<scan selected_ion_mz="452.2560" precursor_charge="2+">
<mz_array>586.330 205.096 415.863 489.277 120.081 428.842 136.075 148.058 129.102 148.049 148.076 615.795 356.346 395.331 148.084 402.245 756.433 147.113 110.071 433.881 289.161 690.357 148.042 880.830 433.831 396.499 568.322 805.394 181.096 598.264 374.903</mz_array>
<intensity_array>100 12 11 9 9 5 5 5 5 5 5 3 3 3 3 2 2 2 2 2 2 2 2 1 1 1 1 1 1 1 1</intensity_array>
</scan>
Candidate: FGLPSLGGR
ID confidence: confident, 99%
Elemental formula: C41H66N12O11
Calculated monoisotopic mass: 902.4974 Da
Intensity explained: 66%
Bonds covered: 6 of 8
Protein match: Signal-induced proliferation-associated protein 1 (SIPA1, Q96FS4)
Location: 555-563
Ion assignments: 289.16 y3, 402.25 y4, 489.28 y5, 586.33 y6, 756.43 y8, 205.10 b2, 568.32 y6-H2O, 120.08 imm(F)

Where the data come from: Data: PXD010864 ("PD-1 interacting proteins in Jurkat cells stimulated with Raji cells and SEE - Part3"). Sample from Homo sapiens. The sample: strain: Jurkat T cells with Raji B cells; material: cell lysate; extract: Strep-Tactin affinity purification of PD-1 complexes. Enzymatic digestion was performed using trypsin. Instrument for these spectra: Orbitrap Fusion Lumos. Processing: isotope clusters collapsed and converted to charge 1; other peaks left as measured.